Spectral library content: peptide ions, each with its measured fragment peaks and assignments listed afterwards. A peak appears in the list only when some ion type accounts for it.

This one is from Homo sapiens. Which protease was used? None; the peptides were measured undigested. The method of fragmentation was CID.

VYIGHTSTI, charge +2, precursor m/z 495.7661
(728.395,1.000) (y_7)
(235.144,0.373) (a_2)
(263.139,0.321) (b_2)
(615.312,0.214) (y_6)
(859.432,0.188) (b_8)
(891.459,0.095) (y_8)
(841.423,0.089) (b_8-H2O)
(758.382,0.085) (b_7)
(430.223,0.077) (b_8++)
(710.385,0.073) (y_7-H2O)
(421.215,0.066) (b_8-H2O++)
(376.224,0.050) (b_3)
Probability correct: 0.99

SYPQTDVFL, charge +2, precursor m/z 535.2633
(791.358,1.000) (b_7)
(938.427,0.787) (b_8)
(279.170,0.644) (y_2)
(692.289,0.338) (b_6)
(594.314,0.317) (y_5)
(920.416,0.282) (b_8-H2O)
(476.213,0.261) (b_4)
(378.239,0.234) (y_3)
(577.262,0.208) (b_5)
(801.416,0.165) (y_7-H2O)
(773.348,0.163) (b_7-H2O)
(819.425,0.159) (y_7)
(493.266,0.154) (y_4)
(223.108,0.138) (a_2)
(251.103,0.086) (b_2)
(226.119,0.081) (internal PQ)
(247.144,0.077) (internal VF)
(442.193,0.046) (internal PQTD)
(688.331,0.038) (internal PQTDVF)
Probability correct: 0.99

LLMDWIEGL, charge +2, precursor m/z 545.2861
(772.407,1.000) (b_6)
(659.323,0.992) (b_5)
(431.250,0.890) (y_4)
(901.449,0.503) (b_7)
(318.166,0.364) (y_3)
(300.155,0.221) (y_3-H2O)
(958.469,0.209) (b_8)
(473.243,0.186) (b_4)
(617.328,0.146) (y_5)
(189.124,0.108) (y_2)
(732.355,0.099) (y_6)
(243.134,0.048) (internal IE)
(413.240,0.039) (y_4-H2O)
(358.216,0.035) (b_3)
(227.175,0.022) (b_2)
(754.394,0.017) (b_6-H2O)
Probability correct: 0.99